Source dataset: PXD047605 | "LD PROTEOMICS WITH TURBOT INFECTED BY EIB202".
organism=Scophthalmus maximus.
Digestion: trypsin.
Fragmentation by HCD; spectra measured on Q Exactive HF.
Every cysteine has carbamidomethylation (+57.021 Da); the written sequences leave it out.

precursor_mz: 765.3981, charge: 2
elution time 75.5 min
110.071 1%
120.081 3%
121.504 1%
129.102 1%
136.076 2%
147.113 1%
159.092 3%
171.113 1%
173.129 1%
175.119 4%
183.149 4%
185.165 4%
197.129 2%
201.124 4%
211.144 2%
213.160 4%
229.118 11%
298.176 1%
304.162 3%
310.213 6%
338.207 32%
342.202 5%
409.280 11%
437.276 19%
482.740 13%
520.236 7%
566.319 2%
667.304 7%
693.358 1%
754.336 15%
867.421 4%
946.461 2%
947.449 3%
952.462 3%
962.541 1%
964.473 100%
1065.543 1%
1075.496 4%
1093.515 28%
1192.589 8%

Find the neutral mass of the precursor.
1528.782 Da, found by subtracting 1.00728 from the m/z and multiplying the difference by 2.

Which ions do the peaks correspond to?
y1 = 175.119, y2 = 304.162, y4 = 520.236, y5 = 667.304, y6 = 754.336, y7 = 867.421, y8 = 964.473, y8²⁺ = 482.740, y9 = 1093.515, y10 = 1192.589, b3 = 338.207, b4 = 437.276, b5 = 566.319, y8-H2O = 946.461, y8-NH3 = 947.449, y9-H2O = 1075.496, a2 = 197.129, a3 = 310.213, a4 = 409.280, int. LS-CO = 173.129, int. PL-CO = 183.149, int. IV-CO = 185.165, int. LS = 201.124, int. PL = 211.144, int. IV = 213.160, int. VE = 229.118, int. PLS = 298.176, int. IVE = 342.202, imm. F = 120.081

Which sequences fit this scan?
{"[Gln->pyro-Glu]-QIIVEPLSFSEER": "99%"}

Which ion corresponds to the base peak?
Assignment for m/z 964.473: y8, i.e. the last 8 residues (PLSFSEER), charge 1+.